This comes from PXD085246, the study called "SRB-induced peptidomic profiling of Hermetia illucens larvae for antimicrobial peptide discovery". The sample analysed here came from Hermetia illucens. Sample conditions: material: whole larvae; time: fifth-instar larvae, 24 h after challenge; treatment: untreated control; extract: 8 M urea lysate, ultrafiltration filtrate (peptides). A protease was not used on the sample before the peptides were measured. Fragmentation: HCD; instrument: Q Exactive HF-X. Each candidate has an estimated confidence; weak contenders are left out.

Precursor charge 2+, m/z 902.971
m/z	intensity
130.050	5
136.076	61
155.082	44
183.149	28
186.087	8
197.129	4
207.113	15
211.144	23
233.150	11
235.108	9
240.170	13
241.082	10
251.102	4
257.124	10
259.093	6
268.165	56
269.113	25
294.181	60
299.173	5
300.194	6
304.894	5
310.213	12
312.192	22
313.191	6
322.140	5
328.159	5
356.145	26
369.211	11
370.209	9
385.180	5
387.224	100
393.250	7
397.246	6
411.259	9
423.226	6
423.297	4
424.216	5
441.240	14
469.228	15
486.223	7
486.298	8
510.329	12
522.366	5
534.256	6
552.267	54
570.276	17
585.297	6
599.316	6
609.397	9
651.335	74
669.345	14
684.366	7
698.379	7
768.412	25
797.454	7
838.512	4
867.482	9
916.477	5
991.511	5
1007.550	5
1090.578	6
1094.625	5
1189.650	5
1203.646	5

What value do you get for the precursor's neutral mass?
That works out to 1803.927 Da: (m/z − 1.00728) × 2.

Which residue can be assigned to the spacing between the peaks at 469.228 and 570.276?
The difference is 101.048, which corresponds to threonine (T), residue mass 101.048.

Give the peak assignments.
ion	m/z
b1	130.050
imm Y	136.076
b2-H2O	241.082
y2-H2O	251.102
internal AGQ	257.124
b2	259.093
y2	269.113
internal PIT-H2O	294.181
internal GQI	299.173
internal TVV	300.194
internal PIT	312.192
y3-H2O	322.140
internal AAGQ	328.159
b3	356.145
internal AGQI	370.209
internal PITV	411.259
b4	469.228
internal PITVV	510.329
b5-H2O	552.267
b5	570.276
internal PITVVV	609.397
b6-H2O	651.335
b6	669.345
b7	768.412
b8	867.482
b10-H2O	1007.550

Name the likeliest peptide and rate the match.
(+42.01)-SEPITVVVTGAAGQIAYS (prob. 99%)

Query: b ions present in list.
b1, b2, b3, b4, b5, b6, b7 and b8.